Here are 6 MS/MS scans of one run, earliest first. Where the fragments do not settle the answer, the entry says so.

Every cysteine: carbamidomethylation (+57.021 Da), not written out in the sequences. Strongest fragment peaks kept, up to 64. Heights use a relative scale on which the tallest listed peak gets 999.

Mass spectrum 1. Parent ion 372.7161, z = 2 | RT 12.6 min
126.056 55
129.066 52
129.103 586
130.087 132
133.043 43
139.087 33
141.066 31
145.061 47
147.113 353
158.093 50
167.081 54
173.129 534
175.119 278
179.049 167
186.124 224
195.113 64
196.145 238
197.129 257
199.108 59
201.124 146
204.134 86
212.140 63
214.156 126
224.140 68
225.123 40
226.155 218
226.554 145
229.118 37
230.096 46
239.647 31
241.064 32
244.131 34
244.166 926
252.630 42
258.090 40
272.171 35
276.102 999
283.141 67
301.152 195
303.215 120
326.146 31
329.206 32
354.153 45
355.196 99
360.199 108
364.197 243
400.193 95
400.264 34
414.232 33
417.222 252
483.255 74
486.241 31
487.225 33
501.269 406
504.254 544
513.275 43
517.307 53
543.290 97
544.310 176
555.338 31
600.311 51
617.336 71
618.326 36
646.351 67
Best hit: unknown

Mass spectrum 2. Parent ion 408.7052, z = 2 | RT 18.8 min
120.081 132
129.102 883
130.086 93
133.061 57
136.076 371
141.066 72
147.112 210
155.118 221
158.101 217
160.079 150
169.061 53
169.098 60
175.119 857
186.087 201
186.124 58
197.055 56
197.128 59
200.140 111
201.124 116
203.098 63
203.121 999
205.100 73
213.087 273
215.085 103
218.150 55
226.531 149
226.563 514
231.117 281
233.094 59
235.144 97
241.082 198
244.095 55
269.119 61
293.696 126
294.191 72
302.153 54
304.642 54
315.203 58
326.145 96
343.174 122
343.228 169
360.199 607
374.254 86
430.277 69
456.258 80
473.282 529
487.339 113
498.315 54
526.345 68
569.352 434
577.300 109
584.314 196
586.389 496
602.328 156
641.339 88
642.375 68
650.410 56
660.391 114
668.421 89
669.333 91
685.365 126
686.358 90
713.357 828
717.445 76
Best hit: unknown

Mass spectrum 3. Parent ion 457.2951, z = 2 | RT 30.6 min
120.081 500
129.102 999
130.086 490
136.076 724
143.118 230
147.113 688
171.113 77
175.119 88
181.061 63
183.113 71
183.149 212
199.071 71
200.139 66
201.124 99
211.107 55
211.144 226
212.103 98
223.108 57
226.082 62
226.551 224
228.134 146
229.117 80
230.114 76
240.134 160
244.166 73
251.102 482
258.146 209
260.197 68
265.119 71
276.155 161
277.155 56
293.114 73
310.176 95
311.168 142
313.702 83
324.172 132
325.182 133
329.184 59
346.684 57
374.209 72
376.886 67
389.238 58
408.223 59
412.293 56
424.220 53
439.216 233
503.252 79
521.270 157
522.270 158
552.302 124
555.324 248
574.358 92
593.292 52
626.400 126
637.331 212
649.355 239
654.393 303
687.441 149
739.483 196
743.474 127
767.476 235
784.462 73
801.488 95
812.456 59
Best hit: KGSKGPVIK, very weak; VERVAVLK, very weak
The fragments do not clearly separate these candidates.
Peaks accounted for, assuming the first:
mz,ion
129.10,y1-H2O
130.09,y1-NH3
147.11,y1
260.20,y2
555.32,b6
626.40,a7
654.39,b7
739.48,a8
767.48,b8

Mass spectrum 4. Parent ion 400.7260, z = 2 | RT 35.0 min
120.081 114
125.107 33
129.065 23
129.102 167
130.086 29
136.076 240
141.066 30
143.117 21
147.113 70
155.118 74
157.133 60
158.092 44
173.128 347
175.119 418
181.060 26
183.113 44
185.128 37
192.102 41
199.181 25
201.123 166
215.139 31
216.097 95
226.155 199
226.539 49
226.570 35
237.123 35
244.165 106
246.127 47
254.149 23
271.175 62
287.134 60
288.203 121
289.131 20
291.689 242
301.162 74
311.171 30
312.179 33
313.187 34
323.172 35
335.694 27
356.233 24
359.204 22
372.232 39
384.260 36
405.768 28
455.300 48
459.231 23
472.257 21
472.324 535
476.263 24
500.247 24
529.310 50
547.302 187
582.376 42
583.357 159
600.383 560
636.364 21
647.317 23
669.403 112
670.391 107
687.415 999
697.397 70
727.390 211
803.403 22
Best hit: unassigned

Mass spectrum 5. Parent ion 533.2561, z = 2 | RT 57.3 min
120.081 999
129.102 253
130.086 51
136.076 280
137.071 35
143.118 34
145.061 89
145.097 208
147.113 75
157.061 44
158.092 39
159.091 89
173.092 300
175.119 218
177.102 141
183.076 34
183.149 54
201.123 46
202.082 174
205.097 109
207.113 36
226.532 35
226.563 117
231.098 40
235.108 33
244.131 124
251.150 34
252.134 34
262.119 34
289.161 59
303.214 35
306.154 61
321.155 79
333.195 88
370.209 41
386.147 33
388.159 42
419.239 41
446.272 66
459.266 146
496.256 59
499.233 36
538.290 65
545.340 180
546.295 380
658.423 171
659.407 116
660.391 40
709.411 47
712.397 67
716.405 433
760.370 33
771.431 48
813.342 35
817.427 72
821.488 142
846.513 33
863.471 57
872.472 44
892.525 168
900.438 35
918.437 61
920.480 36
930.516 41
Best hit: none found
Several fragments fit a peptide of similar m/z: TAAYIVAISR [z=2] - b2 173.09, y1 175.12, b3 244.13, y4 446.27, y5 545.34, y6 658.42, y7 821.49, y8 892.53

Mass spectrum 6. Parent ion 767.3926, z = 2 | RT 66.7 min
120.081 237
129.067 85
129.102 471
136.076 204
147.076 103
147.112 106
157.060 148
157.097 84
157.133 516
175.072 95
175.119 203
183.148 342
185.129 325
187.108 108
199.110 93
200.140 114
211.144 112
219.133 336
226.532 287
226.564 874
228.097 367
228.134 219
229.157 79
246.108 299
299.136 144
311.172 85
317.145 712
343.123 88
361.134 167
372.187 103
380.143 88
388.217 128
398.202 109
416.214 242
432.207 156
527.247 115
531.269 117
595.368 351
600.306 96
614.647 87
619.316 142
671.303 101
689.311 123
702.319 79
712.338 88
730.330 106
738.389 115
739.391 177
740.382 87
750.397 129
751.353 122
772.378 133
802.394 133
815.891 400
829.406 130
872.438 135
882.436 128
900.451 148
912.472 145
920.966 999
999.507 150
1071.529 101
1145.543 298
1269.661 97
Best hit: unidentified

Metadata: This one is from Fervidobacterium pennivorans DSM 9078. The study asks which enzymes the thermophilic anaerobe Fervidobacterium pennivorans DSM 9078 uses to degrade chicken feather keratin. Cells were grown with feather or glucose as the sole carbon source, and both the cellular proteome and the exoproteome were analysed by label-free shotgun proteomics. The enzyme used for digestion was trypsin. The instrument was Orbitrap Exploris 480.